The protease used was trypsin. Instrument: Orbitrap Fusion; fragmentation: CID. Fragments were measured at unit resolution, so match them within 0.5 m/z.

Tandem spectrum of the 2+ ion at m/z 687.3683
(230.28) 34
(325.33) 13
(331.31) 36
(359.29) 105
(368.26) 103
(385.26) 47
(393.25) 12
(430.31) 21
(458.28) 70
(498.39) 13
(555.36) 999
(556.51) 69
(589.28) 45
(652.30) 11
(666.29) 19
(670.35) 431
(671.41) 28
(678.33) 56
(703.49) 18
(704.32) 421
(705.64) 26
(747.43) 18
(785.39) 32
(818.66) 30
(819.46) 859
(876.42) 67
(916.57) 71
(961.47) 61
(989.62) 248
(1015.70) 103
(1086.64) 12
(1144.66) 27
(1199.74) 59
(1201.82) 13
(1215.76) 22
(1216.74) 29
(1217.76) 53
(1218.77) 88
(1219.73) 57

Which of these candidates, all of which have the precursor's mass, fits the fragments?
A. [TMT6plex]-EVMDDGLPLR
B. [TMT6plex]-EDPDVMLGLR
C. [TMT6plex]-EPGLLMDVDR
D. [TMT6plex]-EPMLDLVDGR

The peptide is [TMT6plex]-EVMDDGLPLR (A).

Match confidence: 0.99
Annotated peaks: 331.31: a1; 359.29: b1; 368.26: y3-NH3; 385.26: y3; 430.31: a2; 458.28: b2; 498.39: y4; 555.36: y5; 556.51: y5 M+1; 589.28: b3; 670.35: y6; 671.41: y6 M+1; 678.33: prec-H2O^2; 704.32: b4; 785.39: y7; 819.46: b5; 876.42: b6; 916.57: y8; 961.47: a7; 989.62: b7; 1015.70: y9; 1086.64: b8; 1199.74: b9